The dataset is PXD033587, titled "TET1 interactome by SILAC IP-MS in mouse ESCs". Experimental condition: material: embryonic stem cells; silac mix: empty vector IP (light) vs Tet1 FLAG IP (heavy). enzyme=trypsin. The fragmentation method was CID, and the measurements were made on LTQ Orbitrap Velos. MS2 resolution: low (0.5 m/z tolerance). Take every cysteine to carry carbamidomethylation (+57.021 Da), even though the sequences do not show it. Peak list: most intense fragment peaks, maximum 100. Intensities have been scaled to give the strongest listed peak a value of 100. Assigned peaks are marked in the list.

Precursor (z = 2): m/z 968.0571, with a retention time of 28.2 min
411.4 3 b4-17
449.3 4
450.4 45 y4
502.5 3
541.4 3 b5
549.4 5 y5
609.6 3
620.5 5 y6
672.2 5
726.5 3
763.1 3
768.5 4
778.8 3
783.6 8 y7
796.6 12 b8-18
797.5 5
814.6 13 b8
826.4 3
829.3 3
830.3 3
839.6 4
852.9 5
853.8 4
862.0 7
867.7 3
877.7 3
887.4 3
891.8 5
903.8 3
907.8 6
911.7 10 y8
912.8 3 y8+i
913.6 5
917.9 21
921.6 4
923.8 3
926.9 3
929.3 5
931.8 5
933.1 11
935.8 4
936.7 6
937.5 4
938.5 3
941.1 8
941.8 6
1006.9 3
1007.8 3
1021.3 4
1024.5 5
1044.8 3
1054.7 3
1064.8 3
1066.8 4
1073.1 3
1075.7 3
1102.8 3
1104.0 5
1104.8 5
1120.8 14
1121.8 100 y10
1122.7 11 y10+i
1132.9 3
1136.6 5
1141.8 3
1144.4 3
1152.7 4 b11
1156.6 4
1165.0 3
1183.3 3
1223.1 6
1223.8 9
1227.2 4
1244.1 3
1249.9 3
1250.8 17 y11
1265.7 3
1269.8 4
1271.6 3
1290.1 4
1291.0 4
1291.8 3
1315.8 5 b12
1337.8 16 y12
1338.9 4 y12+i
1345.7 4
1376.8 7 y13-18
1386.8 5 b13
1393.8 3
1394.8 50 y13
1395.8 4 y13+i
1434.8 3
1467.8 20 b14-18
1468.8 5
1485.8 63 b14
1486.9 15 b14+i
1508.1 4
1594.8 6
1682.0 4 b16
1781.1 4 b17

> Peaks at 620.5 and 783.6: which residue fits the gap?
The peaks are 163.1 apart, matching tyrosine (Y) with residue mass 163.1.

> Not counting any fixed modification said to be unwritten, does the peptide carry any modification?
Yes. Reportable: a heavy SILAC label on K18.

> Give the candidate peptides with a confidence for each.
VLQSLGSEPIQYAVPVVK(+8.01) 0.99

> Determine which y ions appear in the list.
y4, y5, y6, y7, y8, y10, y11, y12 and y13.

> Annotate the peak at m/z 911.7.
mz=911.7; ion=y8; description=the last 8 residues (QYAVPVVK), charge 1+

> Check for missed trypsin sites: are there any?
Missed cleavages: none.